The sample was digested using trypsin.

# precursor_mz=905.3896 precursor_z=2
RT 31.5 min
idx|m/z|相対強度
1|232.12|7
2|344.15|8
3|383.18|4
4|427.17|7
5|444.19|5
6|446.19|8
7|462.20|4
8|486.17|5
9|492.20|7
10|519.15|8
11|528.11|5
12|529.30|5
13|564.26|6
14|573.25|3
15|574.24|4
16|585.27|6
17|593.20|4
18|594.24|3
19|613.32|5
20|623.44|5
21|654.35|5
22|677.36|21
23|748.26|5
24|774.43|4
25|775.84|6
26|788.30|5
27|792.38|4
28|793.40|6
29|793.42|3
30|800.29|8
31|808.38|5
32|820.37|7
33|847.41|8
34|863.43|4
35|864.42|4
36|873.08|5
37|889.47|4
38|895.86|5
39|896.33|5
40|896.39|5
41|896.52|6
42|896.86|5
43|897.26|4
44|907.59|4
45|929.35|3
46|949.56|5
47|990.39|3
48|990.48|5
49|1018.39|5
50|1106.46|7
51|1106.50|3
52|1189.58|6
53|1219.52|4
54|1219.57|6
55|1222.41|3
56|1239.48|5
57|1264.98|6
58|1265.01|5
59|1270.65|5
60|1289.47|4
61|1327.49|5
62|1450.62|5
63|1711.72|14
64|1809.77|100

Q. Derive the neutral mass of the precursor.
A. 1808.765 Da [(m/z − 1.00728) × 2].

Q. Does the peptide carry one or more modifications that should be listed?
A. Yes. What should be reported: carbamidomethylation on C1 and phosphorylation on Y7.

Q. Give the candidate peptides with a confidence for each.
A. C[Carbamidomethyl]VTTELY[Phospho]ADSSQLSR
Match probability: 99%

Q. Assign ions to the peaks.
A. b(4)-H2O = 444.19 | b(4) = 462.20 | y(6) = 677.36 | y(13)++ = 775.84 | y(7) = 792.38 | y(8) = 863.43 | prec-H2O++ = 896.39 | prec-NH3++ = 896.86 | b(7)-H2O = 929.35 | b(8) = 1018.39 | y(9) = 1106.46 | y(10) = 1219.52 | b(11)-H2O = 1289.47 | prec = 1809.77

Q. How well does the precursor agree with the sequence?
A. Since the calculated m/z is 905.3899, the error works out to -0.3 ppm.

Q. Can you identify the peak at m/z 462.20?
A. m/z 462.20 is labelled b(4), which refers to the first 4 residues (CVTT), charge 1+.

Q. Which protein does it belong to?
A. BCL-6 corepressor (BCOR, Q6W2J9), residues 979 to 993.